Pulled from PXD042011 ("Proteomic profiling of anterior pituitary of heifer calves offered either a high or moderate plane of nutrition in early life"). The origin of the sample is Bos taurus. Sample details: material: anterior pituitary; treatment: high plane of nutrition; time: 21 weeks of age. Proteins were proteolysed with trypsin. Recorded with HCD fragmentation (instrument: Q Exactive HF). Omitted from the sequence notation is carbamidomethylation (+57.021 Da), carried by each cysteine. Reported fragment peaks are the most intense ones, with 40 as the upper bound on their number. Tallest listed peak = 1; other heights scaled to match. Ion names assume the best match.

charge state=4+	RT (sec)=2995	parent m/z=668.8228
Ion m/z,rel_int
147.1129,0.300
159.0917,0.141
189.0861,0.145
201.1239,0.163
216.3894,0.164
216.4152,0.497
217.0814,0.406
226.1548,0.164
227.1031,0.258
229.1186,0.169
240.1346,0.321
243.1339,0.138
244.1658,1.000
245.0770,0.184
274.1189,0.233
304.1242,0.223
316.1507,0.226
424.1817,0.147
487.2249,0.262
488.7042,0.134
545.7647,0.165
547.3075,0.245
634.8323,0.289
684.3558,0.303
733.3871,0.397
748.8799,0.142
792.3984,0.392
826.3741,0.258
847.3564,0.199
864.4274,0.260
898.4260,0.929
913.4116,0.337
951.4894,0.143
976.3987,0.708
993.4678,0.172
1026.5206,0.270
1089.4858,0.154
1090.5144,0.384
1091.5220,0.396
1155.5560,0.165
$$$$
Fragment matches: 147.11 (y1 +K) | 244.17 (y2 +P) | 898.43 (y8) | 1026.52 (y9 +K) | 1155.56 (y10 +E) | 634.83 (y11^2 +L) | 684.36 (y12^2 +V) | 748.88 (y13^2 +E) | 792.40 (y14^2 +S) | 847.36 (b7) | 424.18 (b7^2) | 976.40 (b8 +E) | 488.70 (b8^2) | 1089.49 (b9 +L) | 993.47 (b17^2) | 226.15 (y2-18) | 189.09 (SE-28 internal) | 201.12 (LS internal) | 217.08 (SE internal) | 227.10 (EP internal) | 229.12 (EV internal) | 243.13 (EL internal) | 245.08 (ED internal) | 316.15 (SEV internal)
Possible peptides:
- KHSSYEDELSEVLEKPNDQAEPK | confident, 99%
PTMs: none
Elemental formula: C114H178N30O44
Precursor mass error: +0.3 ppm
Bond coverage: 12 of 22
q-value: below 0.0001
Measured neutral mass: 2671.262 Da
Probable co-eluting peptide: DNTRPGANSPEMWSEAIK (3+, m/z 668.31): 487.22 (b4) | 547.31 (y5) | 733.39 (y6) | 826.37 (b8) | 864.43 (y7) | 913.41 (b9)